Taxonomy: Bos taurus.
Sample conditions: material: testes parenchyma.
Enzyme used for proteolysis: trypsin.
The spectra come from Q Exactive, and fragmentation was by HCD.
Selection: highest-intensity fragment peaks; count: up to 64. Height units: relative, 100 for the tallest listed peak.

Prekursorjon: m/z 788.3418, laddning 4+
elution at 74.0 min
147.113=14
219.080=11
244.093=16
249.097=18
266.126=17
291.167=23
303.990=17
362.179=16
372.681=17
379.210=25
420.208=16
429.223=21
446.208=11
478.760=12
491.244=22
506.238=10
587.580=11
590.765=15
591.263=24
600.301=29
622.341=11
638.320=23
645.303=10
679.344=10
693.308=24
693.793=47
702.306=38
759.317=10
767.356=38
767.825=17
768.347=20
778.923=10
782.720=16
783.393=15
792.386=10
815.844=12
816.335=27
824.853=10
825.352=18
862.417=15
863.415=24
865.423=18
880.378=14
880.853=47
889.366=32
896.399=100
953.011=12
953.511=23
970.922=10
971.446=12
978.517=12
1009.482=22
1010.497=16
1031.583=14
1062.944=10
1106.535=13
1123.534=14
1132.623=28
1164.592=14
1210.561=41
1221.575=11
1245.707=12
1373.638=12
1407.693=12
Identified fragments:
147.113,y1+ +K
291.167,y3+ +GS
420.208,y4+ +E
491.244,y5+ +A
638.320,y6+ +F
767.356,y7+ +E
896.399,y8+ +E
1009.482,y9+ +I
1123.534,y10+ +N
1210.561,y11+ +S
1373.638,y12+ +Y
266.126,b2+ +QH
379.210,b3+ +L
702.306,b13++
767.825,b14++ +M
824.853,b15++ +N
889.366,b16++ +E
249.097,b2-NH3+
362.179,b3-NH3+
645.303,b6-NH3+
1010.497,b10-H2O+
506.238,b10-NH3++
693.308,b13-H2O++
693.793,b13-NH3++
759.317,b14-NH3++
815.844,b15-H2O++
816.335,b15-NH3++
880.378,b16-H2O++
880.853,b16-NH3++
244.093,int(NE)
825.352,b15++ 13C
Candidate sequences:
1. QHLPADHSAAMEDMNEYSNIEEFAEGSK (0.99)
Elemental formula: C132H196N36O50S2; Mass error: +1.2 ppm; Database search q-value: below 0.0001; Observed mass: 3149.338 Da